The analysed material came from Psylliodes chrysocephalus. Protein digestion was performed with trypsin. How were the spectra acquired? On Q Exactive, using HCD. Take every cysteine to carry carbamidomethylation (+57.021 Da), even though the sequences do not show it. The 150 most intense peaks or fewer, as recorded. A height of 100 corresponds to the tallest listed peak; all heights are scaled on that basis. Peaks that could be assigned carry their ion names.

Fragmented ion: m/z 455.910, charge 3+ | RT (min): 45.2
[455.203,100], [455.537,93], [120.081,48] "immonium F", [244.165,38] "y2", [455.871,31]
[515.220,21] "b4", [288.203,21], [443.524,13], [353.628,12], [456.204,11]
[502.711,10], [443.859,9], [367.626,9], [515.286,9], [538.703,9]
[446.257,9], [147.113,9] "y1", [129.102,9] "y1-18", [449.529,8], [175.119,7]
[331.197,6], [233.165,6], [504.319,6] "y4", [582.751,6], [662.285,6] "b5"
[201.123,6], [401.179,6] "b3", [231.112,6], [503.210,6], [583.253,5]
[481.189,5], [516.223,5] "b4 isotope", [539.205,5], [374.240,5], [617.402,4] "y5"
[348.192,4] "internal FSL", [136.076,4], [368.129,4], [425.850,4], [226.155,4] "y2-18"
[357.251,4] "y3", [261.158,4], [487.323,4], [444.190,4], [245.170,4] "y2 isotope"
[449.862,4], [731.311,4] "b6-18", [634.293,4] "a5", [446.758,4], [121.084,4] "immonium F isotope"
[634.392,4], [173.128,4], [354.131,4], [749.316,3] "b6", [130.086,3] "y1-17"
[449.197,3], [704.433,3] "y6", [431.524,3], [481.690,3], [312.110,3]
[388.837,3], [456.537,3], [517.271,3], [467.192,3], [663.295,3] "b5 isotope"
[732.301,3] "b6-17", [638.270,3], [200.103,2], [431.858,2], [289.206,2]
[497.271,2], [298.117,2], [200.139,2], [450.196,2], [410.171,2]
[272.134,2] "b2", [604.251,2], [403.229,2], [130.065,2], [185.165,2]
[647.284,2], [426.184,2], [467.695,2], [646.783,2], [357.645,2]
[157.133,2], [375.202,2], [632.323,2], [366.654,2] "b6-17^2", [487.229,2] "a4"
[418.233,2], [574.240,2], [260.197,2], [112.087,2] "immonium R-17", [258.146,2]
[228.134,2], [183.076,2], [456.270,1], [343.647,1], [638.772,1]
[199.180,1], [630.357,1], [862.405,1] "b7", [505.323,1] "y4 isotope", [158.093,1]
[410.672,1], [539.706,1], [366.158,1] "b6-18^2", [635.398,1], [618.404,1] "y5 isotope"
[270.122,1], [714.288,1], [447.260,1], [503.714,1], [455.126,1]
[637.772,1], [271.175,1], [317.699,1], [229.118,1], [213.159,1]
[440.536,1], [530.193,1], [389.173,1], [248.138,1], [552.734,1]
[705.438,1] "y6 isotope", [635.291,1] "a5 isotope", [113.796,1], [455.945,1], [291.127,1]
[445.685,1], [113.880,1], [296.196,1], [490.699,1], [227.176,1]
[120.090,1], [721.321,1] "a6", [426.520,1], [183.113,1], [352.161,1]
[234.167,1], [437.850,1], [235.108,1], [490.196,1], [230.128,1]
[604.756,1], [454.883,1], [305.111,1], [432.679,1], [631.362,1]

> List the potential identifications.
  RDENFSLFIPK	99%

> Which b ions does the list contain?
b2, b3, b4, b5, b6 and b7.

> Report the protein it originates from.
Tyrosinase copper-binding domain-containing protein (PSYICH_LOCUS2862, A0A9P0CNQ5), residues 78 to 88; it is shared, with other genes numbering 1.

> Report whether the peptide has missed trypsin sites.
Yes; the enzyme missed 1, after R1.